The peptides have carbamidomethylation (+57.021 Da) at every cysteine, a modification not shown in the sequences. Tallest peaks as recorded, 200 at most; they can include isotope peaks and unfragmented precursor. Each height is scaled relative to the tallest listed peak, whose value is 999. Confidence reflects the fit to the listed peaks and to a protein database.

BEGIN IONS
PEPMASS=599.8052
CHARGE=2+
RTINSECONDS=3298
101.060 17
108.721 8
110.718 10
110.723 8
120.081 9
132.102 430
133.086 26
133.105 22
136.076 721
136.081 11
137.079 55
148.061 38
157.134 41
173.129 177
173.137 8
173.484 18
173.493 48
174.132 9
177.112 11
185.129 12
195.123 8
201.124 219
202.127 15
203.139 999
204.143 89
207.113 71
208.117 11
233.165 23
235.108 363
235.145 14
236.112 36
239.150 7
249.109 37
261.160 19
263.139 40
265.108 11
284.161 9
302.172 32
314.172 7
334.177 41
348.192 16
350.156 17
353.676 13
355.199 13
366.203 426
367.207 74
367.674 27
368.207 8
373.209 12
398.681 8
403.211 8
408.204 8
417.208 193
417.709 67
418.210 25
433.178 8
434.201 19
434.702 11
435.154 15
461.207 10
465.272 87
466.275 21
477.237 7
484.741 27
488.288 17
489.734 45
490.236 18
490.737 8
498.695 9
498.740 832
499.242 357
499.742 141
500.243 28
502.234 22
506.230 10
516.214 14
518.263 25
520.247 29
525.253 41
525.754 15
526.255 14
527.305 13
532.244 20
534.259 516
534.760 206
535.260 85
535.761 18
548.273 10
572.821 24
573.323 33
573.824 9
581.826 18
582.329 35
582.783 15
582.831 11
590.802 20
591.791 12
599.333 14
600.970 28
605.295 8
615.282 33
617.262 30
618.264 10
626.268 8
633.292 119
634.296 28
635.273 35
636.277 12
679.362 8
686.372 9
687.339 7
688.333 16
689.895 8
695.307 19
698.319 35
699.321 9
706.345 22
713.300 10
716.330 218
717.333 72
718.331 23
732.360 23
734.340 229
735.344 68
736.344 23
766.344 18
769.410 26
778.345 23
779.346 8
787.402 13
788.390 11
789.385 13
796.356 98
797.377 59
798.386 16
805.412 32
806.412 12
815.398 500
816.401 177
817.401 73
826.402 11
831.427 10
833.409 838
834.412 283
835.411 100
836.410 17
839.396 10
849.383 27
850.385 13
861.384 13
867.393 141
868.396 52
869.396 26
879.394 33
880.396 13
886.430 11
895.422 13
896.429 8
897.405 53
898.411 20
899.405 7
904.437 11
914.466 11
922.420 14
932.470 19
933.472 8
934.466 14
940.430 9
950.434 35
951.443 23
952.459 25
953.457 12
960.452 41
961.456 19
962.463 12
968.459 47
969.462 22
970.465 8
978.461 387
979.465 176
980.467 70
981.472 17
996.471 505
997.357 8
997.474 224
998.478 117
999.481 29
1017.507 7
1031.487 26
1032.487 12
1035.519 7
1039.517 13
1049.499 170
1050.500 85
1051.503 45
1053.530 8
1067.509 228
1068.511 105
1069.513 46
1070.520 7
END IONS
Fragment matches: 132.102 y1, 133.105 y1 isotope, 136.076 imm Y, 137.079 imm Y isotope, 173.129 a2, 185.129 y2-H2O, 201.124 b2, 202.127 b2 isotope, 203.139 y2, 204.143 y2 isotope, 207.113 YA-CO internal, 208.117 YA-CO internal isotope, 235.108 YA internal, 235.145 VY-CO internal, 236.112 YA internal isotope, 263.139 VY internal, 284.161 b3-H2O, 302.172 b3, 314.172 DVV internal, 334.177 VYA internal, 348.192 y3-H2O, 355.199 b4-H2O, 366.203 y3, 367.207 y3 isotope, 368.207 y3 2nd isotope, 373.209 b4, 433.178 AM(ox)DV internal, 435.154 TAM(ox)D internal, 461.207 M(ox)DVV internal, 465.272 y4, 466.275 y4 isotope, 477.237 DVVY internal, 502.234 b5-H2O, 520.247 b5, 590.802 prec-H2O++, 617.262 b6-H2O, 618.264 b6-H2O isotope, 635.273 b6, 636.277 b6 isotope, 679.362 y6, 706.345 a7, 716.330 b7-H2O, 717.333 b7-H2O isotope, 718.331 b7-H2O 2nd isotope, 734.340 b7, 735.344 b7 isotope, 736.344 b7 2nd isotope, 769.410 b8-CH4SO, 805.412 a8, 806.412 a8 isotope, 815.398 b8-H2O, 816.401 b8-H2O isotope, 817.401 b8-H2O 2nd isotope, 826.402 y7, 833.409 b8, 834.412 b8 isotope, 835.411 b8 2nd isotope, 836.410 b8 3rd isotope, 932.470 b9-CH4SO, 933.472 b9-CH4SO isotope, 978.461 b9-H2O, 979.465 b9-H2O isotope, 980.467 b9-H2O 2nd isotope, 981.472 b9-H2O 3rd isotope, 996.471 b9, 997.474 b9 isotope, 998.478 b9 2nd isotope, 999.481 b9 3rd isotope, 1039.517 a10, 1049.499 b10-H2O, 1050.500 b10-H2O isotope, 1051.503 b10-H2O 2nd isotope, 1067.509 b10, 1068.511 b10 isotope, 1069.513 b10 2nd isotope, 1070.520 b10 3rd isotope
First choice: TVTAM(ox)DVVYAL [99%]
Modified residues: oxidation on M5; Calculated monoisotopic mass: 1197.5951 Da; Cleavages seen: 9 of 10; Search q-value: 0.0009; Protein's organism: Homo sapiens; Precursor neutral mass: 1197.596 Da

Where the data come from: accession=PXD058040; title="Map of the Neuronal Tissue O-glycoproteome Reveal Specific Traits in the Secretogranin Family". The sample derives from Homo sapiens. Proteins were cut into peptides with trypsin. For these measurements the instrument was Orbitrap Fusion and fragmentation was done by HCD.